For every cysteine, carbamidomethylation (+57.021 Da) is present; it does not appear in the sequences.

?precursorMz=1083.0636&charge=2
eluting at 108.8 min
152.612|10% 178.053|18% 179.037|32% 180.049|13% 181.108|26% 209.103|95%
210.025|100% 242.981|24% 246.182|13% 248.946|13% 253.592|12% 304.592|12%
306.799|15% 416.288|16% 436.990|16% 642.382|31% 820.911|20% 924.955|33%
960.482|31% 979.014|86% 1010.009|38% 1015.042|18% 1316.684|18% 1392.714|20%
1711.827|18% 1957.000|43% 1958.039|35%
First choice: HAPFEVQQLRADMPEVAVK [very likely, 90%]
Calculated mass: 2164.1099 Da
Precursor mass error: +1.3 ppm
Share of listed intensity explained: 54%
Observed mass: 2164.113 Da
Residues the ladder does not order: H1-A2, P3-D12, P14-E15
Ions assigned: 181.11 is a2, 209.10 is b2, 246.18 is y2, 416.29 is y4, 642.38 is y6, 924.96 is b16++, 960.48 is b17++, 979.01 is y17++, 1010.01 is b18++, 1392.71 is b12, 1957.00 is y17

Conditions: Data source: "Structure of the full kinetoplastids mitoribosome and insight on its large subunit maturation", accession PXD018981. Organisms in this study: Leishmania tarentolae and Trypanosoma cruzi cruzi. The sample was digested using trypsin. Acquisition was done on Q Exactive.